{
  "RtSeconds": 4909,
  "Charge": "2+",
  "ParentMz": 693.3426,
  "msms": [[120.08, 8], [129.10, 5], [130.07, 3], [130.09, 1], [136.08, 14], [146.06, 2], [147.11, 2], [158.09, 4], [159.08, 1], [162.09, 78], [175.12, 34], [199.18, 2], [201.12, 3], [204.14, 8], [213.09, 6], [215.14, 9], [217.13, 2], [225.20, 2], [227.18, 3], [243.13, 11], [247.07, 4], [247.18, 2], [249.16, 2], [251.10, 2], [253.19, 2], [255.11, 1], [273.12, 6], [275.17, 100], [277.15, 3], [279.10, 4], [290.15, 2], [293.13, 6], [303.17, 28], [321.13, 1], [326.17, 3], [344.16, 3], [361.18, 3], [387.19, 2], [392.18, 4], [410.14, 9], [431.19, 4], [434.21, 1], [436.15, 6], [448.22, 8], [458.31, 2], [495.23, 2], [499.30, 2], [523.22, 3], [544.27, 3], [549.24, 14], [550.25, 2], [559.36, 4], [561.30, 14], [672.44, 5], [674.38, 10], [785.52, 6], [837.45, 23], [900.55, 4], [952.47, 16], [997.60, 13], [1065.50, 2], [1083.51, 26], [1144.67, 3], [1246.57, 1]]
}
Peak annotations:
y1 +R 175.12
y2 +D 290.15
y3 +A 361.18
y4 +S 448.22
y5 +L 561.30
y6 +I 674.38
y7 +Y 837.45
y8 +D 952.47
y9 +M 1083.51
y10 +Y 1246.57
b2 +(+26.02)-LY 303.17
b3 +M 434.21
b4 +D 549.24
y1-NH3 158.09
y2-NH3 273.12
y3-NH3 344.16
y4-NH3 431.19
y5-NH3 544.27
y9-H2O 1065.50
a2 275.17
internal-SA 159.08
internal-IL-CO 199.18
internal-LS 201.12
internal-IL 227.18
internal-MD 247.07
internal-YI-CO 249.16
internal-DY-CO 251.10
internal-YI 277.15
internal-DY 279.10
internal-LSAD 387.19
internal-DYI 392.18
internal-YMD 410.14
internal-MDYI 523.22
Y immonium 136.08
Hits:
  (+26.02)-LYMDYILSADR [85%]
Error: +0.7 ppm
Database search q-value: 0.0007
Source protein: Serine protease (TDE_1728, Q73LY4)

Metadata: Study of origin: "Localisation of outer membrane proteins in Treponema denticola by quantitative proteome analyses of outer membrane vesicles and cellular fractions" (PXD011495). The sample derives from Treponema denticola ATCC 35405. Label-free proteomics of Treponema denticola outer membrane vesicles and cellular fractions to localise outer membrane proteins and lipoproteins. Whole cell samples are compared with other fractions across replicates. Proteins were subjected to digestion with trypsin. Data acquired on Q Exactive.